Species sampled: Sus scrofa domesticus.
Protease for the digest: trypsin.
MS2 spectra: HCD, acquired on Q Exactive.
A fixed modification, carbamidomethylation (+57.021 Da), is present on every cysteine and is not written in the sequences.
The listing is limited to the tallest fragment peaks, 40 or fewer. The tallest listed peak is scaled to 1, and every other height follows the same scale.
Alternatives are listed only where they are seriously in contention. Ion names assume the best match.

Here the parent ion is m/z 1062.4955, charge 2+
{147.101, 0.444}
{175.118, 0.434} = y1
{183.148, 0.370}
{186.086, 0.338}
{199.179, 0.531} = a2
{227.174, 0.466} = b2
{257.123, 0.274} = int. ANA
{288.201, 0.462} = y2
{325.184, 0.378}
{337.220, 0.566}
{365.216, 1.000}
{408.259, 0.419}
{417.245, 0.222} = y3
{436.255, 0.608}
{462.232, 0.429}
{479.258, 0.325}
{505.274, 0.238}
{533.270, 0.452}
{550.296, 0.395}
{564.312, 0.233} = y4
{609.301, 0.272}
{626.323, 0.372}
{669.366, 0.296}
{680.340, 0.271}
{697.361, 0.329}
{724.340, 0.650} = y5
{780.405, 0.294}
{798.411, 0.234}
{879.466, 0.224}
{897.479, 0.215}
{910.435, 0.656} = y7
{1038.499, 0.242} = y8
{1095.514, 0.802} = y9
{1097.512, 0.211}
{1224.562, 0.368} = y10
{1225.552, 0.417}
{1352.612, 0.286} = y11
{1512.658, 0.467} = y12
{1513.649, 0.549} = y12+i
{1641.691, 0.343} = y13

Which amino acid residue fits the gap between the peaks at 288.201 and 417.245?
A difference of 129.044 is observed; it matches glutamate (E), residue mass 129.043.

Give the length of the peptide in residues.
Number of residues: 18.

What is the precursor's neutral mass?
Result 2122.976 Da; calc: (m/z − 1.00728) × 2.

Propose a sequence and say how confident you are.
LLANAECQEGQSVCFEIR (99%)

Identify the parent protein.
Titin (A0A480SN35), residues 26575 to 26592 (not unique: other genes encoding it, 18).

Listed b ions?
b2.

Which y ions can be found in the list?
y1, y2, y3, y4, y5, y7, y8, y9, y10, y11, y12 and y13.